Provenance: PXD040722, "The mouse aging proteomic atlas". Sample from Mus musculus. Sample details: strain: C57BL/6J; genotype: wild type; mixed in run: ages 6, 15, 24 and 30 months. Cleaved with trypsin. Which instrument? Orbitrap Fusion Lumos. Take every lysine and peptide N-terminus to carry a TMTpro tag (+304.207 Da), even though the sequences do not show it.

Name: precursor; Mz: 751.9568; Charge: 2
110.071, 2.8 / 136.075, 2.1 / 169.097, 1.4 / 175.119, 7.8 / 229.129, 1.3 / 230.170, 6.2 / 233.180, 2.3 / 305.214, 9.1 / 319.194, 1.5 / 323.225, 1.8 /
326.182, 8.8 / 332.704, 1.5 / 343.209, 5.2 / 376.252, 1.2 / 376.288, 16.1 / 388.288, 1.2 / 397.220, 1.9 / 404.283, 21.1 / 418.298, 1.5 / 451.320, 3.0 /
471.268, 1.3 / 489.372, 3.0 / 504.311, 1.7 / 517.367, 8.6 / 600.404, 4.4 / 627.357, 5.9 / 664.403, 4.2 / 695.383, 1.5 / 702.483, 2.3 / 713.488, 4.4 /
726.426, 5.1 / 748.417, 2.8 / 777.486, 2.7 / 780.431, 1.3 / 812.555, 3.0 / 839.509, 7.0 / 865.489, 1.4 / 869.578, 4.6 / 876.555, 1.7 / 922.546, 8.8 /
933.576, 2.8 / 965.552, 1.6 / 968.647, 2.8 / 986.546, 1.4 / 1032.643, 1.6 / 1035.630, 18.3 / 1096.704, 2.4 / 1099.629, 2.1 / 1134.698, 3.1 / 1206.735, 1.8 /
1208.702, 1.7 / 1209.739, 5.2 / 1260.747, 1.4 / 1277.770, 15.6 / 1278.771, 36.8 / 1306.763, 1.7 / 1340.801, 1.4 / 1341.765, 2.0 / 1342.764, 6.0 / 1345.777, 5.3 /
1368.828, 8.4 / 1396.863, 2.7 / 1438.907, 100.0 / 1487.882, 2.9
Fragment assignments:
y1 175.119
y2-17 229.129
tag ion 305.214
y3-17 326.182
y3 343.209
a1 376.288
b1 404.283
y4 471.268
a2 489.372
b2 517.367
b3-64 600.404
y6 627.357
b3 664.403
b4-64 713.488
y7 726.426
b4 777.486
b5-64 812.555
y8 839.509
b6-64 869.578
b5 876.555
y9-64 922.546
b6 933.576
b7-64 968.647
y9 986.546
b7 1032.643
y10-64 1035.630
b8-64 1096.704
y10 1099.629
Candidate: VLM[Oxidation]LVGVQPAR, 99%
PTMs: oxidation on M3; Elemental formula: C61[13C]7H120N16[15N]2O17S; Error: +1.0 ppm; Bonds covered: 9 of 10; Species: Mus musculus; Residues whose order the peaks leave open: P9-A10